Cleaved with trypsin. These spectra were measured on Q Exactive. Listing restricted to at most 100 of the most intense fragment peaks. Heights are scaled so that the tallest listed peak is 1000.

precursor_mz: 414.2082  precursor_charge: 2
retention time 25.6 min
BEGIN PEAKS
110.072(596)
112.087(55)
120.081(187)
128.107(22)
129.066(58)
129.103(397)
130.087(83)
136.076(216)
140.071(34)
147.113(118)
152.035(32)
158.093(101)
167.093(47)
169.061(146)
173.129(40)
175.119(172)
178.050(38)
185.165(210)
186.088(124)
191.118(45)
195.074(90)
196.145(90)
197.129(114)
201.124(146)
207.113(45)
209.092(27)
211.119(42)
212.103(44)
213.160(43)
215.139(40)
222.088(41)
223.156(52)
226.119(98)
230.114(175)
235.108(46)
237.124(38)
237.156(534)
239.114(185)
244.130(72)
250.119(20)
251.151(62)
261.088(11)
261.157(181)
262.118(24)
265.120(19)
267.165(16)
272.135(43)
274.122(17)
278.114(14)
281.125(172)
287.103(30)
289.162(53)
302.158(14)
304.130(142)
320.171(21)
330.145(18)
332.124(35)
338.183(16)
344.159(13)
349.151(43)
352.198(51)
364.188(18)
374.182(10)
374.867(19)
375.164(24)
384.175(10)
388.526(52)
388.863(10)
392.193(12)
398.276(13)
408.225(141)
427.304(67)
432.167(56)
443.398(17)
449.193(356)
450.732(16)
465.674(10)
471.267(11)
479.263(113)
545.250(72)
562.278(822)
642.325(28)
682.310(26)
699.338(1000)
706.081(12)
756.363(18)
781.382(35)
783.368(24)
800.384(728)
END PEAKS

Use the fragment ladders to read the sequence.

Given a precursor m/z of 414.2082 and a charge of 2+, the neutral mass equals 826.402 Da.

y ions in order from the C-terminus, measured from water plus a proton (19.018):
y1 147.113: +128.095 = K
y2 261.157: +114.044 = N
y3 408.225: +147.068 = F
y4 479.263: +71.038 = A
y5 642.325: +163.062 = Y
y6 756.363: +114.038 = N
Going from the last y ion to the whole peptide (MH+): 71.05 = A

Starting from a proton (1.007), the b series reads from the N-terminus:
b2 186.088: +185.081 = possibly A + N, or G + Q (order not shown)
b3 349.151: +163.063 = Y

ANYAFNK matches; calculated mass 826.397 Da.

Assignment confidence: very strong
Marked peaks:
mz,ion
129.103,y1-H2O
136.076,imm. Y
120.081,imm. F
261.157,y2
169.061,b2-NH3
408.225,y3
186.088,b2
147.113,y1
479.263,y4
158.093,a2
130.087,y1-NH3
244.130,y2-NH3
349.151,b3
332.124,b3-NH3
642.325,y5
756.363,y6
Apparently also in the isolation window: TQIVTHLC[Carbamidomethyl]NR/3 at m/z 414.55, with y1 175.119, b2 230.114, y2 289.162, y3 449.193, y4 562.278, y5 699.338, y6 800.384